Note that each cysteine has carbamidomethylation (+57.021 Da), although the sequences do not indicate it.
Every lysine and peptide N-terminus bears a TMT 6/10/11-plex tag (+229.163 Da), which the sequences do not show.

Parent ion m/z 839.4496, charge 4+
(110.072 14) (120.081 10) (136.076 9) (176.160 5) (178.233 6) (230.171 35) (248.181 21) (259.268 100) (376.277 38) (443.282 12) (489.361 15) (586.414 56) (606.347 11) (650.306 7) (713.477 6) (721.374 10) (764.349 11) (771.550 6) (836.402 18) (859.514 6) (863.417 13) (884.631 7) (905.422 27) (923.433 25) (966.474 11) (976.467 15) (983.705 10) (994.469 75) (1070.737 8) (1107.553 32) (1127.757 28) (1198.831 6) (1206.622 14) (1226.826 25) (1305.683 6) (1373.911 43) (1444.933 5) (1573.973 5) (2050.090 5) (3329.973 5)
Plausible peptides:
- NVYDDSAIVVPAGTWHNVINTGN(+0.98)TPLK [0.80]
- NVYDDSAIVVPAGTWHN(+0.98)VINTGNTPLK [0.05]
Source protein: Uncharacterized protein YrkC (yrkC, P54430); Position in protein: 133-159; Protein's organism: Bacillus subtilis
Labelled peaks, taking the likeliest candidate:
imm. H: 110.07
imm. Y: 136.08
cleaved tag: 230.17
y(1): 376.28
b(2): 443.28
y(2): 489.36
y(3): 586.41
b(3): 606.35
int. PAGTWH: 650.31
b(4): 721.37
b(5): 836.40
y(6): 859.51
b(6)-H2O: 905.42
b(6): 923.43
a(7): 966.47
b(7)-H2O: 976.47
b(7): 994.47
b(8): 1107.55
b(9): 1206.62
b(10): 1305.68
y(17): 2050.09

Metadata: Sampled organism(s): Bacillus subtilis PY79. The sample: strain: PY79; material: mature spores; extract: high pH reversed-phase peptide fraction; fraction: 5. The enzyme used for digestion was trypsin. Instrument of acquisition: Orbitrap Fusion.